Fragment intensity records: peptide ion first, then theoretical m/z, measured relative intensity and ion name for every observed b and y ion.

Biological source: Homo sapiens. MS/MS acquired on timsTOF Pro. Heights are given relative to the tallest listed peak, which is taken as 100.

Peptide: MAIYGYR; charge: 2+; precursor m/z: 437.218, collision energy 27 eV
316.169	44	b3
338.182	41	y2
395.204	90	y3
536.254	52	b5
558.267	64	y4
671.351	100	y5
742.388	67	y6

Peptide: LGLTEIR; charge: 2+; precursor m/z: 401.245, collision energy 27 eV
288.203	33	y2
417.246	29	y3
518.293	100	y4
631.377	16	y5
688.399	95	y6

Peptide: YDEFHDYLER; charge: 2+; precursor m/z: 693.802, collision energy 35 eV
279.098	38	b2
408.140	59	b3
417.246	31	y3
580.309	100	y4
692.267	40	b5
695.336	43	y5
807.294	60	b6
832.395	54	y6
970.358	31	b7
979.463	52	y7
1083.442	36	b8
1108.506	37	y8

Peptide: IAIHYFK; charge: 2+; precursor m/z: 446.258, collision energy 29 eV
435.271	100	b4
457.245	38	y3
594.303	34	y4
598.335	29	b5
707.388	38	y5
778.425	41	y6

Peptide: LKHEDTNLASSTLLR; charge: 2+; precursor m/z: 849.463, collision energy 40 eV
508.288	56	b4
623.315	19	b5
676.399	80	y6
747.436	78	y7
951.489	80	b8
974.563	35	y9
1022.527	48	b9
1075.611	100	y10
1190.638	80	y11
1319.680	96	y12

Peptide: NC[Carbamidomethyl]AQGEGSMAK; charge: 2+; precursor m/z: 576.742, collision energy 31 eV
346.118	100	b3
493.244	57	y5
679.308	94	y7
807.367	78	y8
878.404	60	y9

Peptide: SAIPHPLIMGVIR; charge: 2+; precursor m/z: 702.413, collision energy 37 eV
272.160	14	b3
369.213	12	b4
444.293	31	y4
506.272	16	b5
575.333	16	y5
603.325	5	b6
688.417	24	y6
801.502	25	y7
898.554	100	y8
960.534	7	b9
1035.613	9	y9
1132.666	12	y10

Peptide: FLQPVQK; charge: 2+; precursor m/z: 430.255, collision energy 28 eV
261.160	58	b2
275.171	76	y2
374.240	56	y3
389.218	100	b3
471.293	70	y4
486.271	62	b4
585.340	23	b5
599.351	88	y5
712.435	38	y6

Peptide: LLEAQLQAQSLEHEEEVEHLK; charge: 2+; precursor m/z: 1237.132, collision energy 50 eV
356.218	53	b3
397.256	81	y3
526.298	63	y4
625.367	100	y5
754.409	44	y6
796.456	27	b7
867.493	42	b8
1012.495	48	y8
1278.596	25	y10

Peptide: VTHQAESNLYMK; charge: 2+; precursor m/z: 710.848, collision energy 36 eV
338.182	100	b3
466.241	57	b4
537.278	91	b5
884.418	31	y7
955.455	40	y8
1083.514	40	y9
1143.543	18	b10

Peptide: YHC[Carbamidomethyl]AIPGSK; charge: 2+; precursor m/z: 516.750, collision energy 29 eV
291.166	94	y3
301.130	95	b2
388.219	82	y4
501.303	25	y5
532.197	94	b4
572.340	100	y6
645.281	66	b5
732.371	45	y7
869.430	50	y8
886.388	43	b8

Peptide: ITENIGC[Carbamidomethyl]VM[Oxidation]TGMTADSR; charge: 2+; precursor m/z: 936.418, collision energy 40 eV
344.182	53	b3
448.215	75	y4
458.225	52	b4
549.263	42	y5
571.309	100	b5
680.303	40	y6
737.325	31	y7
788.361	35	b7
838.372	25	y8
887.429	14	b8
985.408	30	y9
1034.464	52	b9
1084.476	58	y10
1135.512	52	b10
1192.534	38	b11
1244.507	37	y11
1301.528	47	y12
1414.612	55	y13

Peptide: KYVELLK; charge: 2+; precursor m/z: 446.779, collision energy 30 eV
260.197	58	y2
292.166	5	b2
373.281	100	y3
502.324	56	y4
520.277	16	b4
601.392	39	y5
633.361	40	b5
746.445	71	b6
764.455	68	y6